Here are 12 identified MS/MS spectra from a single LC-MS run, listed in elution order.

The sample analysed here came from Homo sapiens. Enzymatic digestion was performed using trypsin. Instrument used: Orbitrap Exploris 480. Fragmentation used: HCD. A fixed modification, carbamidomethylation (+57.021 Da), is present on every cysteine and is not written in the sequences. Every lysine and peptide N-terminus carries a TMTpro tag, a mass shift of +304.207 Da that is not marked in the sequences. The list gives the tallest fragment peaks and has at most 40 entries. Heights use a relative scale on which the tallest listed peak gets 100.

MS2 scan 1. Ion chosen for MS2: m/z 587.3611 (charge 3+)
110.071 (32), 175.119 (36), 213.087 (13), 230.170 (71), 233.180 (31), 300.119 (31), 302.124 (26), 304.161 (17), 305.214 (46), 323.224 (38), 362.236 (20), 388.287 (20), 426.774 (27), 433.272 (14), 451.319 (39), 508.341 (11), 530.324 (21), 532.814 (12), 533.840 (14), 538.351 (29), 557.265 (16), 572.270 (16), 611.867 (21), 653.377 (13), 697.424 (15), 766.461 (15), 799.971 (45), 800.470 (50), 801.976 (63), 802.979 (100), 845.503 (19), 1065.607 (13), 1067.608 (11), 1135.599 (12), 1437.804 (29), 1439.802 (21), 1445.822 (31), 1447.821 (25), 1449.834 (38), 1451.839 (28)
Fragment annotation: whole tag at 305.214; b1 at 433.272; y1 at 451.319; y2 at 538.351; b5^2 at 611.867; y3 at 653.377; y4 at 766.461
First choice: QKELDSK, 90%
Mods: only the fixed ones | Bond coverage: 5 of 6

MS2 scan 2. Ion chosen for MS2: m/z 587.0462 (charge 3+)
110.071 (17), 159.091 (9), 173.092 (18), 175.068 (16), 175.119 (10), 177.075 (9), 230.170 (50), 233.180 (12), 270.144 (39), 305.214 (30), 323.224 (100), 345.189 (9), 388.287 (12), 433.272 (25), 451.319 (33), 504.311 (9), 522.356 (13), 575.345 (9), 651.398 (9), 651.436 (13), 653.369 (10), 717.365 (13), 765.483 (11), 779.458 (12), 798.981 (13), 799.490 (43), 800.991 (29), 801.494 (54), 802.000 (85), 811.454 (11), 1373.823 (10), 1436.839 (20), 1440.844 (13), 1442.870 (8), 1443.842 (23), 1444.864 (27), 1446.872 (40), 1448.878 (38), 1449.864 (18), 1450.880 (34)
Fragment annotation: whole tag at 305.214; b1 at 433.272; y1 at 451.319; b2 at 504.311; b3 at 575.345; y3 at 651.436
First choice: QAATKSLK, 90%
Mods: only the fixed ones | Bond coverage: 5 of 7

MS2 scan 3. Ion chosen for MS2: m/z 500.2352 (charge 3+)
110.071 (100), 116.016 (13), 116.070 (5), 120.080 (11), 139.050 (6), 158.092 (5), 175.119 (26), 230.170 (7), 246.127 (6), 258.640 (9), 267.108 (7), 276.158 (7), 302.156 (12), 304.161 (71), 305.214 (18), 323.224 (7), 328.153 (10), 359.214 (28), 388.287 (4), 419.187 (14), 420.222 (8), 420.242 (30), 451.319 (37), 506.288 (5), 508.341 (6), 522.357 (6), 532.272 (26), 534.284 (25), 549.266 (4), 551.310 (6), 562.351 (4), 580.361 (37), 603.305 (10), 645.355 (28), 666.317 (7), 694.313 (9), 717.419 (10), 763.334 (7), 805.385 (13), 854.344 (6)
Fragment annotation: y1-NH3 at 158.092; y1 at 175.119; y2 at 304.161; whole tag at 305.214; y3 at 419.187; b1 at 420.242; a2 at 506.288; y4 at 532.272; b2 at 534.284; y5 at 645.355; a3 at 666.317; b3 at 694.313; y6 at 805.385; b4 at 854.344
First choice: DNCCILDER, 99%
Mods: only the fixed ones | Bond coverage: 8 of 8

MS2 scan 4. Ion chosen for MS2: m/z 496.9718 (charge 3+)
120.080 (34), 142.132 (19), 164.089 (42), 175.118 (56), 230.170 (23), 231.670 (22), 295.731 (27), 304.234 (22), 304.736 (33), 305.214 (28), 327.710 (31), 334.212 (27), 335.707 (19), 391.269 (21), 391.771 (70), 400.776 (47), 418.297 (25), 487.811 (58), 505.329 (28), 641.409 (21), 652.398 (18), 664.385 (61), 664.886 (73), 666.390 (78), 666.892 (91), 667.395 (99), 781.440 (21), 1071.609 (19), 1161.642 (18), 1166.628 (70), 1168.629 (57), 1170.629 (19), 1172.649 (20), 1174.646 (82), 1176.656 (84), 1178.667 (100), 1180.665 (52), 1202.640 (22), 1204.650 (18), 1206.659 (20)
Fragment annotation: imm(F) at 120.080; y1 at 175.118; whole tag at 305.214; b1 at 418.297; b2 at 505.329; b3 at 652.398; b4 at 781.440; y6 at 1071.609
First choice: LSFETKR, 90%
Mods: only the fixed ones | Bond coverage: 5 of 6

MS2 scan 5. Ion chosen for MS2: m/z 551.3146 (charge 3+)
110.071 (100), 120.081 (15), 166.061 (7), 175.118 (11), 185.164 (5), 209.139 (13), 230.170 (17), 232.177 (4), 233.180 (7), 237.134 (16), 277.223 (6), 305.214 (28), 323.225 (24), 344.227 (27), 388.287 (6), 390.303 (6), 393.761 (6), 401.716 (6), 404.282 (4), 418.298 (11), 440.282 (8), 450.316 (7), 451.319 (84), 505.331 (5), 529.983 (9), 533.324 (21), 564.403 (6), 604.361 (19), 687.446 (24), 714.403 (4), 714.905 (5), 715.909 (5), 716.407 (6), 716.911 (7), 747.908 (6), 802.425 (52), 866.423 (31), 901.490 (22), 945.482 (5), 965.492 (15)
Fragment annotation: imm(H) at 110.071; VH-CO internal at 209.139; VH internal at 237.134; whole tag at 305.214; y3^2 at 344.227; a1 at 390.303; y4^2 at 393.761; b1 at 418.298; y1 at 451.319; a2 at 505.331; precursor-CH4SO^3 at 529.983; b2 at 533.324; b3 at 604.361; y3 at 687.446; b5-CH4SO at 802.425; b5 at 866.423; b6-CH4SO at 901.490; b6 at 965.492
First choice: IDAM[Oxidation]DVHVK, 99%
Mods: oxidation on M4 | Bond coverage: 6 of 8

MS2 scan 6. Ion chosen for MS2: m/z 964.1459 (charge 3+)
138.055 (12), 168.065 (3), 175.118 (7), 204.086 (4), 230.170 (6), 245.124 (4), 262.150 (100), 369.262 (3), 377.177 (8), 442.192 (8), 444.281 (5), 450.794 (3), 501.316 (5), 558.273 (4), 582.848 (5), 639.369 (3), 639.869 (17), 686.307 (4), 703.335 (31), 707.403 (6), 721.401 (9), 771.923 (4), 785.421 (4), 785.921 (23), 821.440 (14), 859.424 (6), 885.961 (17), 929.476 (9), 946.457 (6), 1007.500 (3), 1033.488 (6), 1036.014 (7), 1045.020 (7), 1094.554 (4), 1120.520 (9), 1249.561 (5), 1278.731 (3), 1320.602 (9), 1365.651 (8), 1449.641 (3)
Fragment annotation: y1 at 175.118; y2-NH3 at 245.124; y2 at 262.150; b1^2 at 369.262; y3 at 377.177; PGTAD internal at 442.192; b2^2 at 450.794; b3^2 at 501.316; b4^2 at 582.848; b5^2 at 639.869; y7-NH3 at 686.307; y7 at 703.335; b6^2 at 721.401; b7^2 at 785.921; b8^2 at 821.440; y9 at 859.424; b9^2 at 885.961; b10^2 at 929.476; y10 at 946.457; b12-H2O^2 at 1007.500; y11 at 1033.488; b13-H2O^2 at 1036.014; b13^2 at 1045.020; b14^2 at 1094.554; y12 at 1120.520; y13 at 1249.561; b5 at 1278.731; y14 at 1320.602; y15 at 1449.641
First choice: KYTYNYEAESSSGVPGTADSR, 99%
Mods: only the fixed ones | Bond coverage: 17 of 20

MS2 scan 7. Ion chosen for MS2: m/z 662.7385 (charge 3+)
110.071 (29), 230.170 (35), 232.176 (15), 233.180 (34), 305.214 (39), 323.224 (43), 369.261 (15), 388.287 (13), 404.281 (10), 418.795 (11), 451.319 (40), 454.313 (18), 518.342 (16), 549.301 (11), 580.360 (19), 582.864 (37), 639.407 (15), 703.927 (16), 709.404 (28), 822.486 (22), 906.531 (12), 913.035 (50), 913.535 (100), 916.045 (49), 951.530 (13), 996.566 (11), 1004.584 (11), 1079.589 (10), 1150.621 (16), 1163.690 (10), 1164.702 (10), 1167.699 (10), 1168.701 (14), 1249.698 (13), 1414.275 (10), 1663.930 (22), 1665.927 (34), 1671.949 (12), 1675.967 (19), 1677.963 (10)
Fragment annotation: whole tag at 305.214; b1^2 at 369.261; b2^2 at 418.795; y1 at 451.319; b3^2 at 454.313; b4^2 at 518.342; y2 at 580.360; b5^2 at 582.864; b6^2 at 639.407; b7^2 at 703.927; y3 at 709.404; y4 at 822.486; y5 at 951.530; y6 at 1079.589; y7 at 1150.621; y8 at 1249.698
First choice: KVAQELEEK, 99%
Mods: only the fixed ones | Bond coverage: 8 of 8

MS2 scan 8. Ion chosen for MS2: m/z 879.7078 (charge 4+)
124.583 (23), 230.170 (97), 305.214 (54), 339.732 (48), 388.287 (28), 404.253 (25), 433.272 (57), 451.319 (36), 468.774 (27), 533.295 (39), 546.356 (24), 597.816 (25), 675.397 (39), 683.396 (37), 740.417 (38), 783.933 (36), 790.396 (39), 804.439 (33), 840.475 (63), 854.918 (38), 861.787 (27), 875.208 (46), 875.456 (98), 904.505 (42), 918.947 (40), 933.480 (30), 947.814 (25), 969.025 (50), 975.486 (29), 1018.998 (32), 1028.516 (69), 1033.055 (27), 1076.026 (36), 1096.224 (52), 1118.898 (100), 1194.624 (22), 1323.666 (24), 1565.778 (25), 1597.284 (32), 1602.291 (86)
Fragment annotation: whole tag at 305.214; y3^2 at 339.732; y4^2 at 404.253; b1 at 433.272; y1 at 451.319; y5^2 at 468.774; y6^2 at 533.295; b2 at 546.356; y7^2 at 597.816; b3 at 675.397; b6^2 at 683.396; b7^2 at 740.417; b8^2 at 783.933; y10^2 at 790.396; b4 at 804.439; b9^2 at 840.475; y11^2 at 854.918; y16^3 at 861.787; precursor-H2O^4 at 875.208; precursor-NH3^4 at 875.456; b10^2 at 904.505; y12^2 at 918.947; b5 at 933.480; y18^3 at 947.814; b11^2 at 969.025; y13^2 at 975.486; y14^2 at 1018.998; y20^3 at 1028.516; b12^2 at 1033.055; y15^2 at 1076.026; y7 at 1194.624; y8 at 1323.666
First choice: QLEEEKNSLQEQQEEEEEARK, 99%
Mods: only the fixed ones | Bond coverage: 19 of 20

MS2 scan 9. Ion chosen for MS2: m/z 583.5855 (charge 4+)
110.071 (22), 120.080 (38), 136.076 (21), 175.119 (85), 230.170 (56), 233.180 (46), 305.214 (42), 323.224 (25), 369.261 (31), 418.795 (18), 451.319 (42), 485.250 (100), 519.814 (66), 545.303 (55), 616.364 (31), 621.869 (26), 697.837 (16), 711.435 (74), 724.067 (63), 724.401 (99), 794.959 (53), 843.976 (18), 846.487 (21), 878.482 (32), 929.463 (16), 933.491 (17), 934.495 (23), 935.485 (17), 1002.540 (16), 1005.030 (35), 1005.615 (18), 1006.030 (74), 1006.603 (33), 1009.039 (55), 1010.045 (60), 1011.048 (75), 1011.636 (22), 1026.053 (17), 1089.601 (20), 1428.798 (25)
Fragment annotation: imm(F) at 120.080; imm(Y) at 136.076; y1 at 175.119; whole tag at 305.214; b1^2 at 369.261; b2^2 at 418.795; y3 at 485.250; y6^2 at 545.303; b9^3 at 616.364; b6^2 at 621.869; y6 at 1089.601
First choice: KVFSGDGKDFYR, 90%
Mods: only the fixed ones | Bond coverage: 5 of 11

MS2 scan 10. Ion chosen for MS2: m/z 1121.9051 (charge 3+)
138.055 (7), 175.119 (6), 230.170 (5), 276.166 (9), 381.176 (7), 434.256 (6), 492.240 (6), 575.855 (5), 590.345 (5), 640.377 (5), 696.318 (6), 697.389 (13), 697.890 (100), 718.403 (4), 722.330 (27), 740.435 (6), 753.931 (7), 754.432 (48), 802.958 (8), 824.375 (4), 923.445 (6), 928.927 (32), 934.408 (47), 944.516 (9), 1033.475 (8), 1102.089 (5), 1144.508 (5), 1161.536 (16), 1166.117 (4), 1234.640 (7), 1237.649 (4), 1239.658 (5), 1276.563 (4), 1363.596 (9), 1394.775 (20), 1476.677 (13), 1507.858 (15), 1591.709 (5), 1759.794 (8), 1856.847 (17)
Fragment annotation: y1 at 175.119; y2 at 276.166; PPAD internal at 381.176; b1 at 434.256; y4 at 492.240; b5^2 at 575.855; b3 at 590.345; b6^2 at 640.377; b7^2 at 697.890; b4 at 718.403; y6 at 722.330; b8^2 at 754.432; b9^2 at 802.958; y17^2 at 928.927; y8 at 934.408; b12^2 at 944.516; y9 at 1033.475; b15^2 at 1102.089; y10-NH3 at 1144.508; y10 at 1161.536; b16^2 at 1166.117; y11 at 1276.563; y12 at 1363.596; b7 at 1394.775; y13 at 1476.677; b8 at 1507.858; y14 at 1591.709; y16 at 1759.794; y17 at 1856.847
First choice: EGVQKEDIPPADLSDQVPDTESETR, 99%
Mods: only the fixed ones | Bond coverage: 19 of 24

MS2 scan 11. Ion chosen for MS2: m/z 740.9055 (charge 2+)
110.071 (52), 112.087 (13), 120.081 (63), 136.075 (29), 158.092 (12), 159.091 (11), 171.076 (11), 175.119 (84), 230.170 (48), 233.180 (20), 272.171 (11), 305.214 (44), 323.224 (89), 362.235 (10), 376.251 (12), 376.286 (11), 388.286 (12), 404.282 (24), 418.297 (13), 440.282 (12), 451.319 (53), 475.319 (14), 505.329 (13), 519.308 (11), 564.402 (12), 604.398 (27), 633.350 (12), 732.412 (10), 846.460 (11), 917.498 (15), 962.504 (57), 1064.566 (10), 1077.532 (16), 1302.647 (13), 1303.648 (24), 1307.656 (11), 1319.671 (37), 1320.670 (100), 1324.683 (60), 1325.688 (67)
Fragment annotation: imm(R-NH3) at 112.087; imm(F) at 120.081; y1-NH3 at 158.092; y1 at 175.119; whole tag at 305.214; a1 at 376.286; b1 at 404.282; b2 at 519.308; b3 at 633.350; b4 at 732.412; b5 at 846.460; b6 at 917.498; y8 at 962.504; b7 at 1064.566; y9 at 1077.532
First choice: VDNVNAFIER, 99%
Mods: only the fixed ones | Bond coverage: 8 of 9

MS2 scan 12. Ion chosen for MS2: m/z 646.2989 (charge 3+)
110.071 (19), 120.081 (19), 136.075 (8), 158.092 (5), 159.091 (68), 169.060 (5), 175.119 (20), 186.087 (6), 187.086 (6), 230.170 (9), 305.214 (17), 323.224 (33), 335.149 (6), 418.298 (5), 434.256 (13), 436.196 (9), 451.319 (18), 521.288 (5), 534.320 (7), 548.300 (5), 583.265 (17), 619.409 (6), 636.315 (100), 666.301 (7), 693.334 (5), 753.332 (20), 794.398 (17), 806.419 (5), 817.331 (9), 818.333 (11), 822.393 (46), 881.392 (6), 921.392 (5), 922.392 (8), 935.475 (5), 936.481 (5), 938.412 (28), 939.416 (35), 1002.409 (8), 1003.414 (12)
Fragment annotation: imm(F) at 120.081; y1-NH3 at 158.092; imm(W) at 159.091; y1 at 175.119; GQ internal at 186.087; whole tag at 305.214; y2 at 335.149; b1 at 434.256; y3 at 436.196; b2 at 521.288; y4 at 583.265; b3 at 636.315; y5-CH4SO at 666.301; y6-CH4SO at 753.332; a4 at 794.398; y6 at 817.331; b4 at 822.393; y7-CH4SO at 881.392; b5 at 935.475; b5+i at 936.481; y8-CH4SO at 938.412; y8 at 1002.409
First choice: ESDWLGQSM[Oxidation]FTCR, 99%
Mods: oxidation on M9 | Bond coverage: 10 of 12